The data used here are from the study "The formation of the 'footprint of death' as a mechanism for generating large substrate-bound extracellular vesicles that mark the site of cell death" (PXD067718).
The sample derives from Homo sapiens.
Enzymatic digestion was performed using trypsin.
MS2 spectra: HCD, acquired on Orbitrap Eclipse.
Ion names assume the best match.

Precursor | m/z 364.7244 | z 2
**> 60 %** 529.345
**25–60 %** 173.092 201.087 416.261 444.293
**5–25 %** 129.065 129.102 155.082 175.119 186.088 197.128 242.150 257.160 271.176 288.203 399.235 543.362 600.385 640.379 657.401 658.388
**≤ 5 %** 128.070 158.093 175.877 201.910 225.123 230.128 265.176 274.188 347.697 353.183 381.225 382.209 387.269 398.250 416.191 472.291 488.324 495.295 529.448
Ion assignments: 175.119 y1; 274.188 y2; 387.269 y3; 444.293 y4; 543.362 y5; 600.385 y6; 657.401 y7; 129.065 b2; 186.088 b3; 257.160 y2-NH3; 640.379 y7-NH3; 158.093 a3
Possible sequences:
1. AGGVGLVR (0.99)
Modified residues: none
Molecular formula: C31H57N11O9
Monoisotopic mass: 727.4341 Da
Error: +0.2 ppm
Bonds covered: 7 of 7
Source protein: UPF0598 protein C8orf82 (C8orf82, Q6P1X6)
Position in protein: 162-169
Organism: Homo sapiens
Measured neutral mass: 727.434 Da
Residues whose order the peaks leave open: none